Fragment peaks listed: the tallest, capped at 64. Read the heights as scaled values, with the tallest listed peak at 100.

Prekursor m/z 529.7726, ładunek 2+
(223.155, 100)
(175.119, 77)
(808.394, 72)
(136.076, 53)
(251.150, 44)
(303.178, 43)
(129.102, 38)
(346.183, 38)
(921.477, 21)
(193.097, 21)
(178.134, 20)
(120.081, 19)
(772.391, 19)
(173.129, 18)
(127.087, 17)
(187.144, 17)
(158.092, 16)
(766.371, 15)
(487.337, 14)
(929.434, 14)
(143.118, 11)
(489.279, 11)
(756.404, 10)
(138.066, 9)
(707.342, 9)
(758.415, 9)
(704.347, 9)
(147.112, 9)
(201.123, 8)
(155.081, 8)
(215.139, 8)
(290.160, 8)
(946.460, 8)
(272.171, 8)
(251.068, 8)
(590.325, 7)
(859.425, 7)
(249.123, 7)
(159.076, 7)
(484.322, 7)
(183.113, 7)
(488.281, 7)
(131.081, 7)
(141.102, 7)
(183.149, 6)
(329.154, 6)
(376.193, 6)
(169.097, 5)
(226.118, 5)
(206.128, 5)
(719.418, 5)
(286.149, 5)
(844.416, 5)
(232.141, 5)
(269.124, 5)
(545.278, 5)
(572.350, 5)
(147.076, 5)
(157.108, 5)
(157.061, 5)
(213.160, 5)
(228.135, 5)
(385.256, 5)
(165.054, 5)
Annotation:
ion	m/z
F immonium	120.081
y1-H2O	157.108
y1-NH3	158.092
y1	175.119
internal-IT-CO	187.144
internal-IT	215.139
a2	223.155
y2	232.141
internal-TF	249.123
b2	251.150
y3-NH3	329.154
y3	346.183
y6	707.342
y7	808.394
y8	921.477
Match: HITFVDNGR (0.99)
Molecular formula: C46H71N15O14 | Error: +0.1 ppm | Intensity explained: 46% | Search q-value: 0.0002 | Protein: Ubiquitin-like modifier-activating enzyme ATG7 (PTSG_03857, F2U5K9) | Organism: Salpingoeca rosetta

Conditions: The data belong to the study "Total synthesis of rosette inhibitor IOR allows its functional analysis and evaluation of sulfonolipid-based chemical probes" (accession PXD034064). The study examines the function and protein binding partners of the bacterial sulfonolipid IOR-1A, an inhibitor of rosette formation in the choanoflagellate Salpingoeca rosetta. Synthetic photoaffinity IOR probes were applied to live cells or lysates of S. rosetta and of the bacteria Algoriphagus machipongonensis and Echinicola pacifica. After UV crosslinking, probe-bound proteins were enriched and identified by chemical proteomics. Enzyme used for proteolysis: trypsin.